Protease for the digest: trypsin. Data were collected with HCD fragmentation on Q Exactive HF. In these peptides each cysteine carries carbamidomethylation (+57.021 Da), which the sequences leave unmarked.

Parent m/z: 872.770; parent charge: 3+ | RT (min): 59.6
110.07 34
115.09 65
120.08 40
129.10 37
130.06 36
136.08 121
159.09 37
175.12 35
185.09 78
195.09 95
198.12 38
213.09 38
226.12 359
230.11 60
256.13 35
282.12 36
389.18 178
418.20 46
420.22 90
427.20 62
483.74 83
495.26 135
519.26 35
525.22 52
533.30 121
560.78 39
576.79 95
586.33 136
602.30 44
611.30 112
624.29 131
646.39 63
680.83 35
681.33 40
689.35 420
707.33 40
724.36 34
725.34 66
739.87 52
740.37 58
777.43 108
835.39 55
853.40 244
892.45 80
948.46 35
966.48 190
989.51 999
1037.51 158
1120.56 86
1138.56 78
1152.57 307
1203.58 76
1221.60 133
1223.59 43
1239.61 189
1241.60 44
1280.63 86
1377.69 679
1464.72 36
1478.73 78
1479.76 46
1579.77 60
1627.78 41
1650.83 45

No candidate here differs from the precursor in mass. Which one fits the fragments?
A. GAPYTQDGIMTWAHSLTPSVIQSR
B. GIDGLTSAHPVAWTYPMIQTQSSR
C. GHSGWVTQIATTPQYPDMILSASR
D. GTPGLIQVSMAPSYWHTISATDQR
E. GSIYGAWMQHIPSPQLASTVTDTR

C fits best. A count of matched b and y ions gives 4 for A, 3 for B, 33 for C, 5 for D and 2 for E.

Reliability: very high, 99%
Assigned peaks: 989.51: y9; 1377.69: y12; 689.35: y12^2+; 226.12: int. PQ; 1152.57: y10; 853.40: b8; 966.48: b9; 1239.61: b12; 389.18: int. PQY; 1037.51: b10; 495.26: y9^2+; 1221.60: b23^2+; 624.29: b6; 136.08: immonium Y; 533.30: y5; 611.30: b12-H2O^2+; 777.43: y7; 576.79: y10^2+; 195.09: b2; 420.22: y4; 1120.56: b11-H2O; 1280.63: y11; 483.74: b9^2+; 892.45: y8; 1138.56: b11; 185.09: int. PD-CO; 1478.73: y13; 725.34: b7; 646.39: y6; 427.20: b8^2+; 230.11: int. TQ; 1579.77: y14; 740.37: y13^2+ isotope; 835.39: b8-H2O; 525.22: b5; 739.87: y13^2+; 418.20: b8-H2O^2+; 1650.83: y15; 1627.78: b15; 707.33: b7-H2O; 681.33: y12-NH3^2+ isotope; 560.78: b11-H2O^2+; 213.09: int. PD; 198.12: int. PQ-CO; 159.09: immonium W; 1464.72: b14; 282.12: b3; 519.26: b10^2+; 175.12: y1; 948.46: b9-H2O; 680.83: y12-NH3^2+; 110.07: immonium H